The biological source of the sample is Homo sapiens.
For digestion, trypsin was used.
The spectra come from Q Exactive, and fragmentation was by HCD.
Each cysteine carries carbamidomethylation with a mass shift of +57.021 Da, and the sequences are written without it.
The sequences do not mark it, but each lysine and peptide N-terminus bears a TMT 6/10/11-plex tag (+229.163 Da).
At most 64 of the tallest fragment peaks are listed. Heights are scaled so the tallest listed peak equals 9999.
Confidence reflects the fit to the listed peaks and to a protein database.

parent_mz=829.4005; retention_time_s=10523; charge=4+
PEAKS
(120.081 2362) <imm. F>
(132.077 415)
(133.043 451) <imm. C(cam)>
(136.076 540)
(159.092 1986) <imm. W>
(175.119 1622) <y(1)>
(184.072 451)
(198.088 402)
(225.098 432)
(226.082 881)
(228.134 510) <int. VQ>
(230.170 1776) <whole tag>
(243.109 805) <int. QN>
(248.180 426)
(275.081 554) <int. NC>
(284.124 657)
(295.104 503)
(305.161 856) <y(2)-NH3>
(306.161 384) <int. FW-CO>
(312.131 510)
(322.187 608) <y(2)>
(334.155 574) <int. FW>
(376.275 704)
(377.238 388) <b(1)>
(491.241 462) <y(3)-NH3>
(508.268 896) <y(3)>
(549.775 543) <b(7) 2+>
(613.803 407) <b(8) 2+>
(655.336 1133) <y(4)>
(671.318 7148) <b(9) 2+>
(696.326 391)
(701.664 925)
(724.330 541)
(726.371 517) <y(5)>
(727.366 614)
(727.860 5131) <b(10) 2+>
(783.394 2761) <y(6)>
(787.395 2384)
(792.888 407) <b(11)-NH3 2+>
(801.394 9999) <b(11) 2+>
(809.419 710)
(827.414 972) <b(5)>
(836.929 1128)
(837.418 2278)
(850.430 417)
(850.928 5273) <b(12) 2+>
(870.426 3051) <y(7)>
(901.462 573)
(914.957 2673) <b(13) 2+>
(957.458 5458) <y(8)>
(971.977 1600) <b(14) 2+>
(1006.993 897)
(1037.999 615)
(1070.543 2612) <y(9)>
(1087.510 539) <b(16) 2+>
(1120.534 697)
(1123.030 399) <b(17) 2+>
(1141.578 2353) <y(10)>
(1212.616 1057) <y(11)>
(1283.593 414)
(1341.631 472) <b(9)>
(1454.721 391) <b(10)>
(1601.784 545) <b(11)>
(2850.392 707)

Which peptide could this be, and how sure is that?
{"FSTFDRDQDLFVQNCAALSSGAFWFR": "99%"}

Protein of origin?
Microfibril-associated glycoprotein 4 (MFAP4, P55083), residues 185 to 210.

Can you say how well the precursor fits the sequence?
Computed m/z 829.4027, giving -2.7 ppm error.